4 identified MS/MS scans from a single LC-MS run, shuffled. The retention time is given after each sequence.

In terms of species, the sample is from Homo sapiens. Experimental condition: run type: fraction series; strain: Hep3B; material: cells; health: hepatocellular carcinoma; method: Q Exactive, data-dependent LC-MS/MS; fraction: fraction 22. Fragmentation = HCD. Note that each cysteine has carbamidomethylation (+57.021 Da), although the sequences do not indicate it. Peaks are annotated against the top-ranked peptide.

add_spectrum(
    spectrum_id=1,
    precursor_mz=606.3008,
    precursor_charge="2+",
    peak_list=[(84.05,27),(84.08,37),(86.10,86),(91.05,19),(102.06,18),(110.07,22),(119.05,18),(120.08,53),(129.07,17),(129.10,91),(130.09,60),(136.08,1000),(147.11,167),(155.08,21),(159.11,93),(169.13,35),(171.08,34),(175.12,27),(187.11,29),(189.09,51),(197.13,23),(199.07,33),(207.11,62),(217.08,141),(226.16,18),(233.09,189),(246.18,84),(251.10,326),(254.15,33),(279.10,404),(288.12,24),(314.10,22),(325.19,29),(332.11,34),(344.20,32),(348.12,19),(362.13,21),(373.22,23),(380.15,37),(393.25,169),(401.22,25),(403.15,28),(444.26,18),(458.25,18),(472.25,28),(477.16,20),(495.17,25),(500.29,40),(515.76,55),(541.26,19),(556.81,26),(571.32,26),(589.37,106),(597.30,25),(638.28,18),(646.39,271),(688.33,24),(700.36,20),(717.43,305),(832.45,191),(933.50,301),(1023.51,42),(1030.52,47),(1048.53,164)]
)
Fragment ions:
  136.08 immonium Y
  279.10 b2
  251.10 a2
  717.43 y7
  933.50 y9
  646.39 y6
  832.45 y8
  393.25 y3
  147.11 y1
  1048.53 y10
  217.08 internal DT
  589.37 y5
  129.10 y1-H2O
  246.18 y2
  130.09 y1-NH3
  515.76 y10-H2O 2+
  120.08 immonium F
  189.09 internal DT-CO
  1030.52 y10-H2O
  380.15 b3
  84.08 immonium K-NH3
  169.13 internal PV-CO
  332.11 internal DTD
  199.07 internal DT-H2O
  254.15 internal GPV
  344.20 internal PVF
  325.19 internal AGPV
  403.15 internal DTDA
  597.30 precursor-H2O 2+
  401.22 internal GPVF
  495.17 b4
  288.12 internal TDA
  197.13 internal PV
  314.10 internal DTD-H2O
  362.13 b3-H2O
  155.08 internal GP
  477.16 b4-H2O
  458.25 y9-H2O 2+
  129.07 internal AG
Matches:
1) YDTDAGPVFVK: 0.99
Retention time: 20.6 min

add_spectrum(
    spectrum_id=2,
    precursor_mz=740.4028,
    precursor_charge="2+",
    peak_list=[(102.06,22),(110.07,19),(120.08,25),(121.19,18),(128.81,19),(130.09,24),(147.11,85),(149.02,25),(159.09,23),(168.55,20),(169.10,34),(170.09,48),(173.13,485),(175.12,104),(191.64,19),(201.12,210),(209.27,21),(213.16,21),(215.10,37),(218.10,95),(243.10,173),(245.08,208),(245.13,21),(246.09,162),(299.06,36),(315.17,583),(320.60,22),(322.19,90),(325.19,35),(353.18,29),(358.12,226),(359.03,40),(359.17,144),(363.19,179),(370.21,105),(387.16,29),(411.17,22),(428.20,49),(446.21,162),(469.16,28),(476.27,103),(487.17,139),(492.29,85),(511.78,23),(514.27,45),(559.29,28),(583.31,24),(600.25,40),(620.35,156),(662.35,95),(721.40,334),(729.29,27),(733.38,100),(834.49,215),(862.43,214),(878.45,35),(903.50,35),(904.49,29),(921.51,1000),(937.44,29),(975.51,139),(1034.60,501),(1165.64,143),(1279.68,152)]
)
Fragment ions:
  921.51 y8
  315.17 b3
  1034.60 y9
  173.13 a2
  721.40 y6
  834.49 y7
  201.12 b2
  246.09 internal NM
  446.21 b4
  620.35 y5
  1279.68 y11
  359.17 internal INM
  1165.64 y10
  175.12 y1
  218.10 internal NM-CO
  322.19 y2
  492.29 y4
  428.20 b4-H2O
  903.50 y8-H2O
  904.49 y8-NH3
  559.29 b5
  120.08 immonium F
  583.31 y10 2+
  245.13 internal ML
Matches:
1) SINMLSLTQGLFR: 0.99
Retention time: 38.8 min

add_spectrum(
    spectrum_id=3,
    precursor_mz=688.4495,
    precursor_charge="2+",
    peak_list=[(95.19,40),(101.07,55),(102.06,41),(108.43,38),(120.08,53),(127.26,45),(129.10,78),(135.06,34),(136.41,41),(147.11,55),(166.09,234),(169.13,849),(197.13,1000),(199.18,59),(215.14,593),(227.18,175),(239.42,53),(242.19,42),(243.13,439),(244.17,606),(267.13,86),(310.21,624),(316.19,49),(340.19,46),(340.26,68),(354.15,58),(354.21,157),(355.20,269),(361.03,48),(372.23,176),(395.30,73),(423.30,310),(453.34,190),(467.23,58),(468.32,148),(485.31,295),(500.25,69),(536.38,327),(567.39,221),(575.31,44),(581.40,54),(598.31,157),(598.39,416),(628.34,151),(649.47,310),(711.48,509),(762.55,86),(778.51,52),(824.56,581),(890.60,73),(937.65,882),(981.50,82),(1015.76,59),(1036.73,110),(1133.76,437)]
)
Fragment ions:
  197.13 internal PV
  937.65 y8
  169.13 internal PV-CO
  310.21 internal PVL
  244.17 y2
  215.14 a2
  824.56 y7
  711.48 y6
  243.13 b2
  1133.76 y10
  598.39 y5
  536.38 internal PVLLL
  649.47 internal PVLLLL
  423.30 internal PVLL
  485.31 y4
  355.20 y3-NH3
  567.39 y10 2+
  453.34 internal LLLL
  372.23 y3
  227.18 internal LL
  354.21 y3-H2O
  468.32 internal LLLQ
  1036.73 y9
  129.10 y1-H2O
  340.26 internal LLL
  199.18 internal LL-CO
  101.07 immonium Q
  147.11 y1
  778.51 b7
  340.19 b3
  102.06 immonium E
Matches:
1) LEPVLLLLLQPK: 0.99
Retention time: 43.0 min

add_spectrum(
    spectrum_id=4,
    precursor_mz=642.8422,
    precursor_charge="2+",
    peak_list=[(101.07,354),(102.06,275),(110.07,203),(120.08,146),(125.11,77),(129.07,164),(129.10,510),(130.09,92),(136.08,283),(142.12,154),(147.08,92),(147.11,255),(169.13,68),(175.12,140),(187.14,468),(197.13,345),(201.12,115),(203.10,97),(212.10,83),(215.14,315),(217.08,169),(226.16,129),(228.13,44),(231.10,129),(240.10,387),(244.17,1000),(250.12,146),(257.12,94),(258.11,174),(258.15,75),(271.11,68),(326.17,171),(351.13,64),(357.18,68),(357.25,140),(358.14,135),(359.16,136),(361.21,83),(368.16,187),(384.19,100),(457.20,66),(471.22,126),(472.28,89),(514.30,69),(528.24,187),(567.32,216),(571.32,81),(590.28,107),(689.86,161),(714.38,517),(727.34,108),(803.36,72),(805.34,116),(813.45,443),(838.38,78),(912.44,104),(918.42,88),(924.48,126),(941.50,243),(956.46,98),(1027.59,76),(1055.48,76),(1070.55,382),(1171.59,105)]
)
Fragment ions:
  244.17 y2
  714.38 y6
  129.10 y1-H2O
  187.14 a2
  813.45 y7
  240.10 internal EQ-H2O
  1070.55 y9
  101.07 immonium Q
  197.13 b2-H2O
  215.14 b2
  102.06 immonium E
  147.11 y1
  941.50 y8
  258.11 internal EQ
  326.17 b3-H2O
  357.25 y3
  358.14 internal NQD
  226.16 y2-H2O
  231.10 internal TE
  924.48 y8-NH3
  471.22 internal EQVN
  1171.59 y10
  203.10 internal TE-CO
  130.09 y1-NH3
  472.28 y4
  571.32 b5
  357.18 internal EQV
  457.20 internal VNQD
  228.13 internal QV
Matches:
1) LTEQVNQDLPK: 0.99
Retention time: 17.5 min